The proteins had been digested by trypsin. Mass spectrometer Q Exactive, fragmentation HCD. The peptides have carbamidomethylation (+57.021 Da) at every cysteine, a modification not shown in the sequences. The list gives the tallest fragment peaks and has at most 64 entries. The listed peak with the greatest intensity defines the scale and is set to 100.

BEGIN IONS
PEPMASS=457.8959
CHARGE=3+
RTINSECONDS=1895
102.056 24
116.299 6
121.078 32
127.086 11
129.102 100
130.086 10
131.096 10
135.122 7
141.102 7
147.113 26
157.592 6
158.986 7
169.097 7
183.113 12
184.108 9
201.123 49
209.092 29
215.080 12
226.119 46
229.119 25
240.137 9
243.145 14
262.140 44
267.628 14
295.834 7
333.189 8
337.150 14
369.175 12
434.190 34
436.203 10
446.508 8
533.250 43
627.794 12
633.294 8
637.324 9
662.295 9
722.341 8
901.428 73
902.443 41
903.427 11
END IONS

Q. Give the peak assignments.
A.
mz,ion
147.11,y(1)
262.14,y(2)
434.19,y(4)
662.30,y(6)
901.43,y(9)
229.12,b(2)
129.10,y(1)-H2O
130.09,y(1)-NH3
201.12,a(2)
240.14,internal PAA
369.18,internal PAAE
102.06,Imm-E

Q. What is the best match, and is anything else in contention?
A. VENKPAAEVGDDK 99%

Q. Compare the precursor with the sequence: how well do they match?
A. Theoretical m/z = 457.8965, thus error = -1.4 ppm.